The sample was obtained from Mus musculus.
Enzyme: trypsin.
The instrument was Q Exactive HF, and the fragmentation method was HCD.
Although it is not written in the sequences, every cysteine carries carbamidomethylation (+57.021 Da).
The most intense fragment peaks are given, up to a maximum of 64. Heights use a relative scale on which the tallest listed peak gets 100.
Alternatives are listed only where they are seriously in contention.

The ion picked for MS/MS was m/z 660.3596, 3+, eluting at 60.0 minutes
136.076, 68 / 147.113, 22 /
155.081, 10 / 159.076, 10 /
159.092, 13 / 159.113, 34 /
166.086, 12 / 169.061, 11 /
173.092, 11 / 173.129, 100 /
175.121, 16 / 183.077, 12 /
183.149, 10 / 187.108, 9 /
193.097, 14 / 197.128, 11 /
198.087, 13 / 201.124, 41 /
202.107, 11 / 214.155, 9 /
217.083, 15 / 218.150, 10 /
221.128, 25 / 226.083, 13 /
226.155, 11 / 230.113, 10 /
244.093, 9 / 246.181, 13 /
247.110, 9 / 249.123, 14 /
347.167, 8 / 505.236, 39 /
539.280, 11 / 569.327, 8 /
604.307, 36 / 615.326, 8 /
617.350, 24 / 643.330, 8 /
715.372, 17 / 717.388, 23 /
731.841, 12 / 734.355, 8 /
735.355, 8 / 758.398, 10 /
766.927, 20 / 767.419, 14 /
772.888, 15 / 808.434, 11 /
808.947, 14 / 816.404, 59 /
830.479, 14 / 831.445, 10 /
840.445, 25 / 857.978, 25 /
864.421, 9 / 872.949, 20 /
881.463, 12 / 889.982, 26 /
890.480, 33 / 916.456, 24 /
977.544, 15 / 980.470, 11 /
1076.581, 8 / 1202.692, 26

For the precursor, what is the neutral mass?
It comes to 1978.057 Da, via (m/z − 1.00728) × 3.

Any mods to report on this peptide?
Yes, oxidation on M4.

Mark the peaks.
175.121: y1, 347.167: y3, 505.236: y5, 604.307: y6, 717.388: y7, 830.479: y8, 977.544: y9, 1202.692: y11, 766.927: y14 2+, 840.445: y15 2+, 889.982: y16 2+, 201.124: b2, 831.445: y15-H2O 2+, 857.978: y16-CH4SO 2+, 881.463: y16-NH3 2+, 808.434: b15-NH3 2+, 173.129: a2, 244.093: internal AGD, 890.480: y16 2+ isotope

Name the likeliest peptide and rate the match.
SIVM(+15.99)TQTPKFLLVSAGDR - high, 99%

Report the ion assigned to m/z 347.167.
That's y3 at m/z 347.167, in other words the last 3 residues (GDR), charge 1+.

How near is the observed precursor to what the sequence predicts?
The deviation from the calculated m/z of 660.3592 is +0.6 ppm.

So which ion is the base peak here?
m/z 173.129 is identified as a2, representing the first 2 residues (SI), charge 1+, minus CO.

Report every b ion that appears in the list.
b2.